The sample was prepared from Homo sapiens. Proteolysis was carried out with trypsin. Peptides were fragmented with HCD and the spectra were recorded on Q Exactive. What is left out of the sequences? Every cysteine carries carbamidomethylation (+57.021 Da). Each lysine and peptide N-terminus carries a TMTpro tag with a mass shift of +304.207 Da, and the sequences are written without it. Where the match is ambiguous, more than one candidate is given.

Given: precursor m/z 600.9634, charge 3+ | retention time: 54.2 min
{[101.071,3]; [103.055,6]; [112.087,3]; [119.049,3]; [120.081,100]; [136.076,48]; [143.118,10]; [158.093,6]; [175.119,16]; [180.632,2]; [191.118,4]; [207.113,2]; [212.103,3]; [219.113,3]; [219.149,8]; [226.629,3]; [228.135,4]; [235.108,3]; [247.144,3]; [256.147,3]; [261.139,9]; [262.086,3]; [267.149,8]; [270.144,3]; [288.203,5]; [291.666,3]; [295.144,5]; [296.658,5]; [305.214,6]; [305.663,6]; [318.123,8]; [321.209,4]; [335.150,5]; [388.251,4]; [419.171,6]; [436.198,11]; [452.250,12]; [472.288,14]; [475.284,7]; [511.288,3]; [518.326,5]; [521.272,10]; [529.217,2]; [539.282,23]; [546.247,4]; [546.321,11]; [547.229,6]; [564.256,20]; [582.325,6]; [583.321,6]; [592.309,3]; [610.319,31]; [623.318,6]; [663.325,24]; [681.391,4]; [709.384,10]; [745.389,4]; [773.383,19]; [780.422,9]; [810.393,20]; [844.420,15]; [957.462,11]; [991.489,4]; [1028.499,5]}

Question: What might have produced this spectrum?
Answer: M[Oxidation]SAYAFFVQTCR
Conf.: very high, 99%

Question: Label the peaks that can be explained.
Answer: 101.071 immonium Q, 112.087 immonium R-NH3, 120.081 immonium F, 136.076 immonium Y, 158.093 y1-NH3, 175.119 y1, 191.118 AF-CO internal, 207.113 AY-CO internal, 219.113 AF internal, 219.149 FV-CO internal, 228.135 VQ internal, 235.108 AY internal, 247.144 FV internal, 262.086 TC internal, 267.149 FF-CO internal, 295.144 FF internal, 305.214 tag ion, 318.123 y2-NH3, 335.150 y2, 419.171 y3-NH3, 436.198 y3, 452.250 b1, 475.284 b2-CH4SO, 511.288 a2, 521.272 b2-H2O, 539.282 b2, 546.247 y4-H2O, 546.321 b3-CH4SO, 547.229 y4-NH3, 564.256 y4, 582.325 a3, 592.309 b3-H2O, 610.319 b3, 663.325 y5, 709.384 b4-CH4SO, 745.389 a4, 773.383 b4, 780.422 b5-CH4SO, 810.393 y6, 844.420 b5, 957.462 y7, 991.489 b6, 1028.499 y8

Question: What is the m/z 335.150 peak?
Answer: Assignment for m/z 335.150: y2, i.e. the last 2 residues (CR), charge 1+.

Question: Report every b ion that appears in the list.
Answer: b1, b2, b3, b4, b5 and b6.